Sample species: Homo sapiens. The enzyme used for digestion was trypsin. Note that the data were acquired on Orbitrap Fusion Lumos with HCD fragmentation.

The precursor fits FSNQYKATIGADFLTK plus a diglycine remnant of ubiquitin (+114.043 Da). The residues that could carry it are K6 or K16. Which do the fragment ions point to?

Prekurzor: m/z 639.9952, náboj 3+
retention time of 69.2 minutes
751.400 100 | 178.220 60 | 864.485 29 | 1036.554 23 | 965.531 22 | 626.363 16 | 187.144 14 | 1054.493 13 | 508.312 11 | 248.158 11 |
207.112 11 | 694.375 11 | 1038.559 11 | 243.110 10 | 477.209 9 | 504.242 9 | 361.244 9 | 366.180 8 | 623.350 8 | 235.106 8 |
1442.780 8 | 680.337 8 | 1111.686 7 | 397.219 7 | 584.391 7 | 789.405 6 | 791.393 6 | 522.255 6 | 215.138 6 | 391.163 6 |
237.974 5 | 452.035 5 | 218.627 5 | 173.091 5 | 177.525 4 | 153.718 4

A modification at K6 accounts for y7 at 751.400, y8 at 864.485 and y10 at 1036.554, whereas one at K16 does not. The peptide is FSNQYK(+114.04)ATIGADFLTK, with the modification on K6.

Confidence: very strong
Fragment assignments: 248.158 y2 | 361.244 y3 | 508.312 y4 | 623.350 y5 | 694.375 y6 | 751.400 y7 | 864.485 y8 | 965.531 y9 | 1036.554 y10 | 235.106 b2 | 477.209 b4 | 1054.493 b8 | 207.112 a2 | 173.091 internal-AT | 187.144 internal-TI-CO | 215.138 internal-TI | 243.110 internal-NQ | 391.163 internal-GADF